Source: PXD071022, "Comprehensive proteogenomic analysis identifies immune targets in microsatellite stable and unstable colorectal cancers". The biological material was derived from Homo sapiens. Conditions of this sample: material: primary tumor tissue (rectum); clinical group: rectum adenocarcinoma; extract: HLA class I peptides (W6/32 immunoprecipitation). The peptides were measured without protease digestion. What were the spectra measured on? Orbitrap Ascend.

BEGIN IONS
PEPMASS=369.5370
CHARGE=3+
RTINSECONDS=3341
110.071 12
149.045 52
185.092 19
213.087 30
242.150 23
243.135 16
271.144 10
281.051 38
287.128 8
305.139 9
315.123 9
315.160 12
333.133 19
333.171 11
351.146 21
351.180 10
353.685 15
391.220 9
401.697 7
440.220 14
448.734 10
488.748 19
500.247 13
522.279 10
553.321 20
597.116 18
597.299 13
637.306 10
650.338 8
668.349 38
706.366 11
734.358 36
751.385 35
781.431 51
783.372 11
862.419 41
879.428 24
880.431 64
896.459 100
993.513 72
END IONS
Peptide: IPDLDRHQL, 0.99
Elemental formula: C48H79N15O15
Monoisotopic mass: 1105.5880 Da
Mass error: +1.0 ppm
Intensity explained: 57%
Bond coverage: 5 of 8
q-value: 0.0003
Protein match: Protein DPCD (DPCD, Q9BVM2)
Position in protein: 142-150
Taxon: Homo sapiens
Residues whose order the peaks leave open: R6-L9
Peak annotations: 110.071 -> imm(H), 185.092 -> internal PD-CO, 213.087 -> internal PD, 242.150 -> y2-H2O+, 243.135 -> y2-NH3+, 391.220 -> y6++, 440.220 -> y7-NH3++, 448.734 -> y7++, 488.748 -> y8-NH3++, 500.247 -> internal DLDR, 522.279 -> internal LDRH, 553.321 -> y4+, 597.299 -> internal PDLDR, 650.338 -> y5-H2O+, 668.349 -> y5+, 734.358 -> internal PDLDRH, 781.431 -> y6+, 879.428 -> y7-NH3+, 896.459 -> y7+, 993.513 -> y8+